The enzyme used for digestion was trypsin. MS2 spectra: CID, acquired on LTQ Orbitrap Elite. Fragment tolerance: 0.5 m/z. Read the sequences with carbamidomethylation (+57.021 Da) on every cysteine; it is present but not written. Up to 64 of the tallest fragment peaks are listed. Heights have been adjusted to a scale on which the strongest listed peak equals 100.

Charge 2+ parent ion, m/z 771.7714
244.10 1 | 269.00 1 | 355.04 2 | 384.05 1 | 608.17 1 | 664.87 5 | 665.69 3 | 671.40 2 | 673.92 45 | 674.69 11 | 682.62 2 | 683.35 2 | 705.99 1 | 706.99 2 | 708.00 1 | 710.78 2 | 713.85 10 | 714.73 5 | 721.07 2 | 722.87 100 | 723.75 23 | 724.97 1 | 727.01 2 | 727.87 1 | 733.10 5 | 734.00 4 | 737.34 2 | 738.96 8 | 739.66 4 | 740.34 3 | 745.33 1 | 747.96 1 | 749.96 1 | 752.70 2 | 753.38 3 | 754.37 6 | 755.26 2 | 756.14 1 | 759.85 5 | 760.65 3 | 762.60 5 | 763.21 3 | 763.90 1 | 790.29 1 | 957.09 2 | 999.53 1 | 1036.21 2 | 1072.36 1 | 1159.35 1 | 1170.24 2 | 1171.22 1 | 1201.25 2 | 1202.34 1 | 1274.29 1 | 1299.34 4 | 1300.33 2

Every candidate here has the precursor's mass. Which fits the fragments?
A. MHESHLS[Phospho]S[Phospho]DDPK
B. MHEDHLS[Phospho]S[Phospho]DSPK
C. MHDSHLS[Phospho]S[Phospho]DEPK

Best fit: C
Matches (b and y ions) = 5 for A, 6 for B and 11 for C.

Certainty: good
Other candidates: MHDS[Phospho]HLSS[Phospho]DEPK - speculative
Explained peaks (best match): 721.07 is b6, 1170.24 is b9, 1299.34 is b10, 790.29 is b7-98, 1072.36 is b9-98, 1201.25 is b10-98, 722.87 is precursor-98^2+, 1171.22 is b9 isotope, 1202.34 is b10-98 isotope, 1300.33 is b10 isotope